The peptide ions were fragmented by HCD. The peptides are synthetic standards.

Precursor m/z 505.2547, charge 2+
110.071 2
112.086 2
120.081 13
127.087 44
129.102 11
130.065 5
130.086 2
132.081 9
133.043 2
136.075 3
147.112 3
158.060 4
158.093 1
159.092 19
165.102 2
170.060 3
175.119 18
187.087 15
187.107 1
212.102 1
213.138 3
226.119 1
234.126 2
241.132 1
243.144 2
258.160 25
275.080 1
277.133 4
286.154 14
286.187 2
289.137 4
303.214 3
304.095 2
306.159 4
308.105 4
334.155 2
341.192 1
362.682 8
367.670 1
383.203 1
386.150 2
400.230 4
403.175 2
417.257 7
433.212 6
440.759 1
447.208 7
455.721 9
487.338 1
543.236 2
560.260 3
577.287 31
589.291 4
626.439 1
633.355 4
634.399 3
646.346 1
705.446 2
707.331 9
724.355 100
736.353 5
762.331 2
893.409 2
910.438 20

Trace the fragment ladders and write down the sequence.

Precursor m/z 505.2547 at 2+ works out to 1008.495 Da neutral mass.

The y-ion series, read from the C-terminus, with a start of 19.018 (water plus a proton):
y1 175.119: +156.101 = R
y2 303.214: +128.095 = K
y3 417.257: +114.043 = N
y4 577.287: +160.030 = C(+57.02)
y5 724.355: +147.068 = F
y6 910.438: +186.083 = W
MH+ minus the last y ion: 99.06 = V

The peptide comes out as VWFC[Carbamidomethyl]NKR, calculated mass 1008.496 Da.

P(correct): 99%
Interpreted peaks:
175.119 y1
303.214 y2
417.257 y3
577.287 y4
724.355 y5
362.682 y5++
910.438 y6
455.721 y6++
286.154 b2
158.093 y1-NH3
286.187 y2-NH3
400.230 y3-NH3
560.260 y4-NH3
707.331 y5-NH3
893.409 y6-NH3
447.208 y6-NH3++
258.160 a2
243.144 internal NK
275.080 internal C[Carbamidomethyl]N
306.159 internal WF-CO
308.105 internal FC[Carbamidomethyl]
334.155 internal WF
403.175 internal C[Carbamidomethyl]NK
112.086 Imm-R-NH3
120.081 Imm-F
133.043 Imm-C(cam)
159.092 Imm-W